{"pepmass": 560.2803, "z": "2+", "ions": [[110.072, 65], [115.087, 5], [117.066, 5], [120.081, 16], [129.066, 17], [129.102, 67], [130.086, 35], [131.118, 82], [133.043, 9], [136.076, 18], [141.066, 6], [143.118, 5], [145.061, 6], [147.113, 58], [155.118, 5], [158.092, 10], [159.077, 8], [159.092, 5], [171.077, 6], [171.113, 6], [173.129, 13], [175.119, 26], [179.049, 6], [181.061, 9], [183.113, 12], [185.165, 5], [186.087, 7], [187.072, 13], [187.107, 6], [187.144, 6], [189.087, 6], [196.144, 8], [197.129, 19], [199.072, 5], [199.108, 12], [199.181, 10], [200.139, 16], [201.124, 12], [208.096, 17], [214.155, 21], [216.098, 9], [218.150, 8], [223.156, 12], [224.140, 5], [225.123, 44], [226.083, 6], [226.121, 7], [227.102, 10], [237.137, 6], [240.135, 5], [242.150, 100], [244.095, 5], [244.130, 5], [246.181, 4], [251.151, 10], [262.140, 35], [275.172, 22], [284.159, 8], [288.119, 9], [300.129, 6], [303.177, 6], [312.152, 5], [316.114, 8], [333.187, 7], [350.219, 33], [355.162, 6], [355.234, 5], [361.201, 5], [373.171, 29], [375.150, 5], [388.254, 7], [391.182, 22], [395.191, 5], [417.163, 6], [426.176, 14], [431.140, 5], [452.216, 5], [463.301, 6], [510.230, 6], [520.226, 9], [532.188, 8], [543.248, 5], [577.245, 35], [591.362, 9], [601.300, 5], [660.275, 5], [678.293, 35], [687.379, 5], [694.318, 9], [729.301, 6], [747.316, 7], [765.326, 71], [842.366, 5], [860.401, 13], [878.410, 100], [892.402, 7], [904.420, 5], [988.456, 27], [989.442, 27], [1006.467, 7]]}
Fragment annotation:
- y1 +K, 147.113
- y2 +D, 262.140
- y3 +E, 391.182
- y4 +E, 520.226
- y5 +G, 577.245
- y6 +T, 678.293
- y7 +S, 765.326
- y8 +L, 878.410
- y9 +Q, 1006.467
- b2 +IQ, 242.150
- b3 +L, 355.234
- y1-H2O, 129.102
- y1-NH3, 130.086
- y2-H2O, 244.130
- y3-H2O, 373.171
- y7-H2O, 747.316
- y8-H2O, 860.401
- y9-H2O, 988.456
- y9-NH3, 989.442
- b2-H2O, 224.140
- b2-NH3, 225.123
- a2, 214.155
- int TG-H2O, 141.066
- int TG, 159.077
- int ST-H2O, 171.077
- int LS-CO, 173.129
- int LS-H2O, 183.113
- int GE, 187.072
- int ST, 189.087
- int LS, 201.124
- int TGE, 288.119
- int GEE, 316.114
- int STGE, 375.150
- int TGEE, 417.163
- int GEED, 431.140
Possible sequences:
1. IQLSTGEEDK - near certain, 99%
Molecular formula: C46H78N12O20 | Precursor mass error: +0.5 ppm | Explained intensity: 55% | Cleavages seen: 9 of 9 | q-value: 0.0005 | Residues the ladder does not order: none

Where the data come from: The study covers Spodoptera frugiperda and Trichoplusia ni. Sample conditions: strain: Sf21; material: cells; extract: tryptic peptides, high pH reversed-phase prefractionated; method: MaxQuant Andromeda peak list, HCD FTMS. The enzyme used for digestion was trypsin. Where isotope peaks gave a fragment's charge, it was converted to its singly charged m/z.